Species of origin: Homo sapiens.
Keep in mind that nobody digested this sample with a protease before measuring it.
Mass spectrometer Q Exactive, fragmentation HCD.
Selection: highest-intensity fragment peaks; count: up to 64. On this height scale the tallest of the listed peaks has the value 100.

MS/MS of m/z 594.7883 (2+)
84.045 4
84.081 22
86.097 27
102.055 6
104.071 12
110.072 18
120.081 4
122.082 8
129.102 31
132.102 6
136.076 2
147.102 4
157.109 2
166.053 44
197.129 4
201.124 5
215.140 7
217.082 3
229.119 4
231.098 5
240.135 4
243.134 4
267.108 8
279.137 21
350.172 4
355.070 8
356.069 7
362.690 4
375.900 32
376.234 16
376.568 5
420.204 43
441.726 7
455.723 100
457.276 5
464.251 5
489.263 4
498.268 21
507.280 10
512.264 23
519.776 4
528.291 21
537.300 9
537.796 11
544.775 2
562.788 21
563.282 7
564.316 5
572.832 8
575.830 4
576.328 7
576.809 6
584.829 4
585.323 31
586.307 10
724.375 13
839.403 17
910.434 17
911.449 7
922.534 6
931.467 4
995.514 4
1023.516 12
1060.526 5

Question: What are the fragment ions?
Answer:
166.053 → y1 +M[Oxidation]
279.137 → y2 +I
350.172 → y3 +A
231.098 → b2 +TE
724.375 → b6
362.690 → b6++
839.403 → b7 +D
420.204 → b7++
910.434 → b8 +A
455.723 → b8++
1023.516 → b9 +I
512.264 → b9++
215.140 → y2-CH4SO
562.788 → precursor-CH4SO++
201.124 → internal-SL
84.045 → Imm-E-H2O
86.097 → Imm-L/I
102.055 → Imm-E
110.072 → Imm-H

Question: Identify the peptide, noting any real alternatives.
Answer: TERSLHDAIM[Oxidation] (prob. 99%)

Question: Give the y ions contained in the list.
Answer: y1, y2 and y3.